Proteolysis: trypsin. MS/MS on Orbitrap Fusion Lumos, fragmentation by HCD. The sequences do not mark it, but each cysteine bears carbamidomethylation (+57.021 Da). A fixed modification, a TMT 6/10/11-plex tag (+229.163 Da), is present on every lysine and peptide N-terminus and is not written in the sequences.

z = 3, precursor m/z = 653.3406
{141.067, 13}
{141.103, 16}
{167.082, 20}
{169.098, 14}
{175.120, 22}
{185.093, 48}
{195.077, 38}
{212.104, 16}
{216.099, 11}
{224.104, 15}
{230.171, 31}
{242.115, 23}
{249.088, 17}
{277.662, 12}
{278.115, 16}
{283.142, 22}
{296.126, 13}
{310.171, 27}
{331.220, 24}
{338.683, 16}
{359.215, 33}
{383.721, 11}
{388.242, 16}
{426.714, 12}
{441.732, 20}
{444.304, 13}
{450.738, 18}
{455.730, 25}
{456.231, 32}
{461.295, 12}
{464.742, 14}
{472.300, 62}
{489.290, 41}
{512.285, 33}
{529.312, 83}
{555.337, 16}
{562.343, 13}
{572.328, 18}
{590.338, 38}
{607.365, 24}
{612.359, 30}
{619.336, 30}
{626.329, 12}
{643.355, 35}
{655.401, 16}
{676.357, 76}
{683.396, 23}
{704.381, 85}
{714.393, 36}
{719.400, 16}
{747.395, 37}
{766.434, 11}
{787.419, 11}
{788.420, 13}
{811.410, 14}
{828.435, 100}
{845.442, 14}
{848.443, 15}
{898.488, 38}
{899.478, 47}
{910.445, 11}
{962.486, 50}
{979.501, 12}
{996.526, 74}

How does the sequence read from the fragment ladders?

A precursor at m/z 653.3406 with charge 3+ means a neutral mass of 1957.000 Da.

y series, read from the C-terminus, beginning at water plus a proton (19.018):
y1 175.120: +156.102 = R
y ion 529.312: +354.192 = an open gap
y ion 643.355: +114.043 = N
y ion 714.393: +71.038 = A
y ion 828.435: +114.042 = N
y ion 899.478: +71.043 = A
y ion 996.526: +97.048 = P
Final y -> MH+: 961.48 = an open gap

b series, read from the N-terminus, starting from a proton (1.007):
b1 359.215: +358.208 = E with the terminal +229.16
b2 472.300: +113.085 = L/I
b3 619.336: +147.036 = M(+15.99)
b4 676.357: +57.021 = G
b5 747.395: +71.038 = A
b6 848.443: +101.048 = T
b7 962.486: +114.043 = N

Putting the steps together: ELM[Oxidation]GATNPANAN{354.192}R. This is not a full sequence. I and L are not distinguished.

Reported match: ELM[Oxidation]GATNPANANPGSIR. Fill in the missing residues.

PGSI accounts for the 354.192 gap (calc. 354.190).
Calculated mass 1956.989 Da; observed 1957.000 Da.

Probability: 99%
Peak identities:
- 175.120: y1
- 529.312: y5
- 643.355: y6
- 714.393: y7
- 828.435: y8
- 899.478: y9
- 996.526: y10
- 359.215: b1
- 472.300: b2
- 619.336: b3
- 676.357: b4
- 747.395: b5
- 848.443: b6
- 962.486: b7
- 512.285: y5-NH3
- 626.329: y6-NH3
- 811.410: y8-NH3
- 979.501: y10-NH3
- 555.337: b3-CH4SO
- 612.359: b4-CH4SO
- 683.396: b5-CH4SO
- 898.488: b7-CH4SO
- 331.220: a1
- 444.304: a2
- 719.400: a5
- 141.103: int PA-CO
- 169.098: int PA
- 212.104: int NP
- 216.099: int TN
- 224.104: int PGS-H2O
- 242.115: int PGS
- 283.142: int NPA
- 230.171: tag ion